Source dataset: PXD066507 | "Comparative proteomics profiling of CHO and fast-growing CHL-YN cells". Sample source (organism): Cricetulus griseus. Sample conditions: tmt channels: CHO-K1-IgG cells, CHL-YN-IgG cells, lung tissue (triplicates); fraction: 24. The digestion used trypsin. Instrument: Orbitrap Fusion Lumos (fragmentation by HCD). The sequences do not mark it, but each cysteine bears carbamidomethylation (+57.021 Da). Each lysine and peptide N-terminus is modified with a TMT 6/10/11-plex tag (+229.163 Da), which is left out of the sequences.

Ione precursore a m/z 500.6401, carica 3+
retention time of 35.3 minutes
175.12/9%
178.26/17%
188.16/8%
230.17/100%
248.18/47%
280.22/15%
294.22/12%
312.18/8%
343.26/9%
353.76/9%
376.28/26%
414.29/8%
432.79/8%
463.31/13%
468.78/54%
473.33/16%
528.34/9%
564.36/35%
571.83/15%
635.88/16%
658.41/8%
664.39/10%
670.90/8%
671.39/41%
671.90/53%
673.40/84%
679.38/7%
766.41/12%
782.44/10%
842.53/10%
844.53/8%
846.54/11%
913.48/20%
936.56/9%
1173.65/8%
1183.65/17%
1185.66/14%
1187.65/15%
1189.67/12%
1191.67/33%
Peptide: KFSDTSK [99%]
Modifications: only the fixed ones
Chemical formula: C59[13C]12H117N12[15N]3O19
Calculated monoisotopic mass: 1498.8964 Da
Peaks accounted for: cleaved tag at 230.17 | b(1)++ at 294.22 | y(1) at 376.28 | y(2) at 463.31 | b(4)++ at 468.78 | y(3) at 564.36 | y(4) at 679.38 | y(5) at 766.41 | y(6) at 913.48 | b(4) at 936.56